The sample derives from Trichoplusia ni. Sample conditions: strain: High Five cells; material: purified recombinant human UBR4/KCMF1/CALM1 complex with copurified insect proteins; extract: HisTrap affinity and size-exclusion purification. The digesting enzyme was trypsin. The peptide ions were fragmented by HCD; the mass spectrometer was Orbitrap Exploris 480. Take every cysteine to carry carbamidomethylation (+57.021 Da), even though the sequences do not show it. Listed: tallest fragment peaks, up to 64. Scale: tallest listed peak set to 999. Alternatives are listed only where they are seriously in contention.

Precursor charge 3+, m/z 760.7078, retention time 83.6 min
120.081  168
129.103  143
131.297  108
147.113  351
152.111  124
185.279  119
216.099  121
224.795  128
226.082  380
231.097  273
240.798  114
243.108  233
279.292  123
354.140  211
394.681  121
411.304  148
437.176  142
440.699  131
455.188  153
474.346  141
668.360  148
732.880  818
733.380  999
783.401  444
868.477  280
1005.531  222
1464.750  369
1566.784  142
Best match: ENQTEITPSQFHSISSFSIK (90%)
PTMs: none
Theoretical neutral mass: 2279.1070 Da
Intensity explained: 78%
Backbone bonds with an ion: 6 of 19
Source protein: Protein split ends isoform X1 (LOC113492996, A0A7E5VE49)
Location: 3087-3106
Neutral mass: 2279.102 Da
What each peak is:
120.081 → imm(F)
129.103 → y(1)-H2O
147.113 → y(1)
216.099 → a(2)
226.082 → b(2)-H2O
231.097 → int(TE)
243.108 → int(NQ)
354.140 → b(3)-H2O
455.188 → b(4)-H2O
668.360 → y(6)
732.880 → y(13)²⁺
733.380 → y(13)²⁺ M+1
783.401 → y(14)²⁺
868.477 → y(8)
1005.531 → y(9)
1464.750 → y(13)